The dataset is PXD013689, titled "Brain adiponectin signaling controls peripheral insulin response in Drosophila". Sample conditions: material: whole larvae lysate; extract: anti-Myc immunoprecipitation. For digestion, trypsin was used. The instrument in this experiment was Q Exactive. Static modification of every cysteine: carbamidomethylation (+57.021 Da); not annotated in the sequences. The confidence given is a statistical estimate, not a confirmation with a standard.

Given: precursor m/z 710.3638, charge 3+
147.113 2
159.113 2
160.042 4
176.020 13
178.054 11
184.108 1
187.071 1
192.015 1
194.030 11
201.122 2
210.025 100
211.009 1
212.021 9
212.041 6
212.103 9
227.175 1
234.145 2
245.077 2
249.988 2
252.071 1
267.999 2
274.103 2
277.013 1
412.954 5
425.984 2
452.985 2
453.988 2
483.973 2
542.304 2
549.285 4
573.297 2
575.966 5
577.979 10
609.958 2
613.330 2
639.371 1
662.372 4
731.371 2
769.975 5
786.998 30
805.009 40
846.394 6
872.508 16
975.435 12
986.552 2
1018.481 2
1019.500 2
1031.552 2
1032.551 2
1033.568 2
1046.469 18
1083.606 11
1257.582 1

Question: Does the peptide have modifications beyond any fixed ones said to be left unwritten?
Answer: The answer is no.

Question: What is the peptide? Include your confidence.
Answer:
1. TRSIDSADEAPNPLLTVDSK: very strong, 99%

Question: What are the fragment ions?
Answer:
1046.469: b10
872.508: y8
975.435: b9
1083.606: y10
846.394: b8
662.372: y6
549.285: y5
986.552: y9
731.371: b7
234.145: y2
147.113: y1
542.304: y10(2+)
573.297: b5
1018.481: a10
274.103: int(DSA)
1257.582: b12
639.371: int(PLLTVD)

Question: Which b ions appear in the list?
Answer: b5, b7, b8, b9, b10 and b12.

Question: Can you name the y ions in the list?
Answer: y1, y2, y5, y6, y8, y9 and y10.

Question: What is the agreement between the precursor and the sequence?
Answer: The expected m/z is 710.3622, making the error +2.2 ppm.

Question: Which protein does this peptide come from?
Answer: Endoribonuclease Arlr (Arlr, Q9VZ49), residues 360 to 379.